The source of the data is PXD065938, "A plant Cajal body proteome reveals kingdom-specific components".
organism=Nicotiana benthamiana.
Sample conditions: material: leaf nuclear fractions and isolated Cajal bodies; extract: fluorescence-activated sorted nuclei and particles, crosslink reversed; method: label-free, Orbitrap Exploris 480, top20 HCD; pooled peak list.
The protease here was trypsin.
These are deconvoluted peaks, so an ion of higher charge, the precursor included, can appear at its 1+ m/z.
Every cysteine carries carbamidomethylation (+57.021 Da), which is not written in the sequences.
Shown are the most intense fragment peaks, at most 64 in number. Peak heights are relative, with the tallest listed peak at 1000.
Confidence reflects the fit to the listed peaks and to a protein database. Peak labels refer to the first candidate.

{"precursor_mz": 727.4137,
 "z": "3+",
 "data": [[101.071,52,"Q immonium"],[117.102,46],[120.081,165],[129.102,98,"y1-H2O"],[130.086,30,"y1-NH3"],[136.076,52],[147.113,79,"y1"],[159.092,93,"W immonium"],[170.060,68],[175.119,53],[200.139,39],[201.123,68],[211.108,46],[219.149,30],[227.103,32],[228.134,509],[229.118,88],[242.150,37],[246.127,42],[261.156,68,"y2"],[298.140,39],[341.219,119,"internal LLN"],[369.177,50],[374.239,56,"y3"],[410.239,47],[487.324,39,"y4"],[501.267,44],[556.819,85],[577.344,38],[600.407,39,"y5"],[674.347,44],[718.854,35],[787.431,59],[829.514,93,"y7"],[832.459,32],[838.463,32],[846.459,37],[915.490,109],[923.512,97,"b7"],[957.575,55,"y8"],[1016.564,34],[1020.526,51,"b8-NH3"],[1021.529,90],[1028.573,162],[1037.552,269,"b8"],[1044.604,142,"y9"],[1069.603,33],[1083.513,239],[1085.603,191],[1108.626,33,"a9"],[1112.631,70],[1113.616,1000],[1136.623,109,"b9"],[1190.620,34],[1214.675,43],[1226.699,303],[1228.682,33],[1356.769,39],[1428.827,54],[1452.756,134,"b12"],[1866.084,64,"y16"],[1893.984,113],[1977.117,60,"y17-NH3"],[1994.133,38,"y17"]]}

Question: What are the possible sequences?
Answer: {"WQERPLLNVSQTQLLLNK": "high"}

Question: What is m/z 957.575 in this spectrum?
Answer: The peak at m/z 957.575 belongs to y8, i.e. the last 8 residues (QTQLLLNK), charge 1+.

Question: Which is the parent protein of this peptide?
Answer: Nuclear pore complex protein Nup85 (LOC104223085, A0A1U7WET1, Nicotiana sylvestris), residues 661 to 678 (other genes whose proteins hold it: 4).

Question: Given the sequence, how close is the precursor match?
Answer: Since the calculated m/z is 727.4111, the error works out to +3.6 ppm.